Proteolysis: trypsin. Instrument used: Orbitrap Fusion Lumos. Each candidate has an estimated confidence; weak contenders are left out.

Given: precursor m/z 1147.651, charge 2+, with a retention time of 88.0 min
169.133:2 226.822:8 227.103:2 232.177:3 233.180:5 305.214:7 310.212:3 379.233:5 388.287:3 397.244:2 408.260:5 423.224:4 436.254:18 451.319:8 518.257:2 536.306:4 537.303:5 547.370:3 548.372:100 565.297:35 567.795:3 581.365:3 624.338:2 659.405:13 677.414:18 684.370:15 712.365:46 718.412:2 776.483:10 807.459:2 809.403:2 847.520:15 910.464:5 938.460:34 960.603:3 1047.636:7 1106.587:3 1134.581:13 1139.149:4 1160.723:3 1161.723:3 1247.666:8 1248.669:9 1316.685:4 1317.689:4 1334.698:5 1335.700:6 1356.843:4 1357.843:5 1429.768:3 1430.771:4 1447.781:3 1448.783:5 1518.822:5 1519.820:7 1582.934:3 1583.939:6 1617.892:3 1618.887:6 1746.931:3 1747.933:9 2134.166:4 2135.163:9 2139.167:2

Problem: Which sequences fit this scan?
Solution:
  (tmtpro)-MEFPEPVISIAVEPK(tmtpro) (very high, 99%)

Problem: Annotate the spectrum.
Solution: y1 (451.319), y2 (548.372), y3 (677.414), y4 (776.483), y5 (847.520), y6 (960.603), y7 (1047.636), y8 (1160.723), y10 (1356.843), y12 (1582.934), b1 (436.254), b2 (565.297), b3 (712.365), b5 (938.460), b7 (1134.581), b8 (1247.666), b9 (1334.698), b10 (1447.781), b11 (1518.822), b12 (1617.892), b13 (1746.931), y3-H2O (659.405), b9-H2O (1316.685), b10-H2O (1429.768), a1 (408.260), a2 (537.303), a3 (684.370), a5 (910.464), a7 (1106.587), int(PE) (227.103), int(PVI) (310.212), int(PVIS) (397.244), int(PEPV) (423.224), int(PEPVI) (536.306), int(PVISIA) (581.365), intact tag (305.214), y8 M+1 (1161.723), b8 M+1 (1248.669), b9-H2O M+1 (1317.689), b9 M+1 (1335.700), y10 M+1 (1357.843), b10-H2O M+1 (1430.771), b10 M+1 (1448.783), b11 M+1 (1519.820), b12 M+1 (1618.887)

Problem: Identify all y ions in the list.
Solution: y1, y2, y3, y4, y5, y6, y7, y8, y10 and y12.

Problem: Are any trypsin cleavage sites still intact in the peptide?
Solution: No site was missed.

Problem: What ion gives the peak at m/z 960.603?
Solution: m/z 960.603 is due to y6, that is, the last 6 residues (IAVEPK), charge 1+.

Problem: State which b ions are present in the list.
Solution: b1, b2, b3, b5, b7, b8, b9, b10, b11, b12 and b13.